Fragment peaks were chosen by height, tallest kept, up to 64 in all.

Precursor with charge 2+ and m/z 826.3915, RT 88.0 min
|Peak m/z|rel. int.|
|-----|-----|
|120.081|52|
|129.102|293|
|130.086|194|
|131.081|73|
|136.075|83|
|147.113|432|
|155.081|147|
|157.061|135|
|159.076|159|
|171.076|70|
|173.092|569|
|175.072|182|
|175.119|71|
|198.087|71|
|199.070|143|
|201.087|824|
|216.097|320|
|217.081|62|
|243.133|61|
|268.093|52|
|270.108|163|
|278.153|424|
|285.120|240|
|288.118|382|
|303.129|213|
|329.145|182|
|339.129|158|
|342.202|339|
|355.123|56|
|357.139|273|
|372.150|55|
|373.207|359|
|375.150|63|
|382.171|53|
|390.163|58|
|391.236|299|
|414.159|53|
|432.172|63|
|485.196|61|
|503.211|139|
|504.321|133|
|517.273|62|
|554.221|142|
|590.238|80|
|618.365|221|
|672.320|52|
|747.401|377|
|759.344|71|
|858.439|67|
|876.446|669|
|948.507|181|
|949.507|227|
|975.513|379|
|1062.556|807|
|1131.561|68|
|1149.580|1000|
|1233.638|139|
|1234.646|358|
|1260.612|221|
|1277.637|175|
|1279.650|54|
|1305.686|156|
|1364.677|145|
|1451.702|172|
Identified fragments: y10 at 1149.580, b2 at 201.087, y9 at 1062.556, y7 at 876.446, a2 at 173.092, y1 at 147.113, y2 at 278.153, b3 at 288.118, y8 at 975.513, y6 at 747.401, int SQ at 216.097, y3 at 391.236, y1-H2O at 129.102, b4-H2O at 357.139, int SSQ-H2O at 285.120, y5 at 618.365, y11-NH3 at 1260.612, int SSQ at 303.129, y1-NH3 at 130.086, int SS at 175.072, y11 at 1277.637, y13 at 1451.702, b3-H2O at 270.108, y12 at 1364.677, int ES-H2O at 199.070, b5 at 503.211, int SS-H2O at 157.061, y4 at 504.321, b6 at 590.238, int SQ-H2O at 198.087, y10-H2O at 1131.561, y7-H2O at 858.439, int ESSQ at 432.172, b4 at 375.150, int ES at 217.081, b5-H2O at 485.196, int SSQS at 390.163
Hits:
* AESSQSSVEENLLMK - 90%
Modifications: none
Mass error: -5.2 ppm
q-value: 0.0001
From protein: Unconventional myosin-Vb (Myo5b, P21271)
Organism: Mus musculus

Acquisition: The sample material stems from Mus musculus. Sample conditions: material: whole brain lysate immunoprecipitate; treatment: control IgG IP; extract: gel plug in-gel tryptic digest. Digestion of the proteins employed trypsin. Spectra were acquired by HCD fragmentation; the instrument was Q Exactive Plus.